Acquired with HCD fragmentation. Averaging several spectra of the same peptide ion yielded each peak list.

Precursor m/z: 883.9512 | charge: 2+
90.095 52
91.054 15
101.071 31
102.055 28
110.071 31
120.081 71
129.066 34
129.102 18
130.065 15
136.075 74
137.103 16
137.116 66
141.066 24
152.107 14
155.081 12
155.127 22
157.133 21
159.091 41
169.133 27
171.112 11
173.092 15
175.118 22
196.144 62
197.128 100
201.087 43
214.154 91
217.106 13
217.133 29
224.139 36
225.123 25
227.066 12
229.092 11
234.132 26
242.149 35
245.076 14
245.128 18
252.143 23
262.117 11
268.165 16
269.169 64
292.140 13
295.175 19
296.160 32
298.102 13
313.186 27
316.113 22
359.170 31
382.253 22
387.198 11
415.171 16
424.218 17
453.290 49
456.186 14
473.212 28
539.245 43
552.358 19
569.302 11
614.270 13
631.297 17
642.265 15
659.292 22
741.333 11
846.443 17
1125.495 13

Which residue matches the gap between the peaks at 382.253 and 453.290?
Gap of 71.037 observed, consistent with residue mass 71.037 for alanine (A).

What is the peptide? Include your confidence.
* QLAEDPFNNWVALNK(+8), firm

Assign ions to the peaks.
214.154 (a2), 120.081 (imm F), 137.116 (y1-18), 269.169 (y2), 453.290 (y4), 539.245 (b5-18), 159.091 (imm W), 224.139 (b2-18), 242.149 (b2), 296.160 (b3-17), 359.170 (PFN internal), 101.071 (a1), 473.212 (PFNN internal), 102.055 (imm E), 313.186 (b3), 225.123 (b2-17), 252.143 (y2-17), 155.127 (y1), 316.113 (AED internal), 382.253 (y3), 659.292 (PFNNW internal), 295.175 (b3-18), 552.358 (y5), 424.218 (b4-18), 415.171 (NNW internal), 298.102 (AED-18 internal)

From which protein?
Small ribosomal subunit protein bS1 (rpsA, P0AG67), residues 435 to 449.

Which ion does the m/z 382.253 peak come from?
m/z 382.253 = y3; the last 3 residues (LNK), charge 1+.

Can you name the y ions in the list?
y1, y2, y3, y4 and y5.

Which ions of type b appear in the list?
b2 and b3.